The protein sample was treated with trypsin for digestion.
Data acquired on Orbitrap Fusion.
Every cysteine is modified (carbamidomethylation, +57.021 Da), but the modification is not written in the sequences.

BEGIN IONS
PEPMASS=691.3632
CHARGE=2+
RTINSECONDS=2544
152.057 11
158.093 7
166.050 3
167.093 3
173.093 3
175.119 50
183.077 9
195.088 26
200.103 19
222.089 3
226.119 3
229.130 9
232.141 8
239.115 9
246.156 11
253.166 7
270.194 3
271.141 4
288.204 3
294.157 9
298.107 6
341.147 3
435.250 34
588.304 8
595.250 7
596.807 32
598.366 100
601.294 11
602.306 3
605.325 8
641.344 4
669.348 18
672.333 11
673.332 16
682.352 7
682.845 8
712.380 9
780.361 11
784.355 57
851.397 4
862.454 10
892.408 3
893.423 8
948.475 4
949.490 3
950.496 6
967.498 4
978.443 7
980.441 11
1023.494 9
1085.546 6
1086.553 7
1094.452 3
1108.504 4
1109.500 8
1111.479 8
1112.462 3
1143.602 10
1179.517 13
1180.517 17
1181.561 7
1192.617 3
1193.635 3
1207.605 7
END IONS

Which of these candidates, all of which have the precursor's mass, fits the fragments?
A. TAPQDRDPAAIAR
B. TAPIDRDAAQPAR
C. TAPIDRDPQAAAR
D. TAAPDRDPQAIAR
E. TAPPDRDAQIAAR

A: TAPQDRDPAAIAR. The b and y ion matches total 8 for A, 5 for B, 5 for C, 6 for D and 5 for E.

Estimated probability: 0.99
Peak assignments:
y1 +R	175.119
y2 +A	246.156
y6	598.366
y8²⁺ +RD	435.250
y11²⁺ +PQD	605.325
b2 +TA	173.093
b7	784.355
b12	1207.605
y1-NH3	158.093
y2-NH3	229.130
y9-NH3	967.498
y11-NH3²⁺	596.807
precursor-H2O²⁺	682.352
precursor-NH3²⁺	682.845
int(PQ)	226.119
int(PQD)	341.147